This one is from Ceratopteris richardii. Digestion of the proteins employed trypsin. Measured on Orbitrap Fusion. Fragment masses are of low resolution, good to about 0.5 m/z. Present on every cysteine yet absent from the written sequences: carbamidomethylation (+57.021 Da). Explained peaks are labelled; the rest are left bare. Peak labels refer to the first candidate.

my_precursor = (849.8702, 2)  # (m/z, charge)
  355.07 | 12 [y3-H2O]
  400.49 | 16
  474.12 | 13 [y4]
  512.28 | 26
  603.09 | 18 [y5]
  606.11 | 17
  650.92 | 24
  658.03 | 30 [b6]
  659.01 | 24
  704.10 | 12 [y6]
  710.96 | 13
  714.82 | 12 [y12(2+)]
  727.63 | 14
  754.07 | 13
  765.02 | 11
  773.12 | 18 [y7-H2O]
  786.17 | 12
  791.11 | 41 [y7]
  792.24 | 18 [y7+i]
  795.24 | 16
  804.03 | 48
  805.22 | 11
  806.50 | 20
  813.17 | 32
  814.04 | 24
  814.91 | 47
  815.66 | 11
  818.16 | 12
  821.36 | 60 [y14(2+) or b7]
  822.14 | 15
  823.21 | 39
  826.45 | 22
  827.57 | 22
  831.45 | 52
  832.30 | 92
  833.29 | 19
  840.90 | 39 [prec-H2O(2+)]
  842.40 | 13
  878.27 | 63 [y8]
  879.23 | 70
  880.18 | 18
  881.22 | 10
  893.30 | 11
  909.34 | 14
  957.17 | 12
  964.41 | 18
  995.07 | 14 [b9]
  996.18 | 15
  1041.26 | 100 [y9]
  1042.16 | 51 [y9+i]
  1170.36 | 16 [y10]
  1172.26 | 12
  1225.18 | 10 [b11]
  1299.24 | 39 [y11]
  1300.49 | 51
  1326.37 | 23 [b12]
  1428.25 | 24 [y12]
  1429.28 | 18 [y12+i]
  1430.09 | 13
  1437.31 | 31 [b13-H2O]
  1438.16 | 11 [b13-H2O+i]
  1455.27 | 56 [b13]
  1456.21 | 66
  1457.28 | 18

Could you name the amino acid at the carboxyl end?
K, that is, lysine.

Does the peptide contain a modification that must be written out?
No modifications to list.

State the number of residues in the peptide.
15 residues.

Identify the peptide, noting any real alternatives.
GNVEEEYSSTETEPK, near certain

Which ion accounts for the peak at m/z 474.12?
m/z 474.12 is labelled y4, which refers to the last 4 residues (TEPK), charge 1+.

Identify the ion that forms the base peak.
m/z 1041.26 is labelled y9, which refers to the last 9 residues (YSSTETEPK), charge 1+.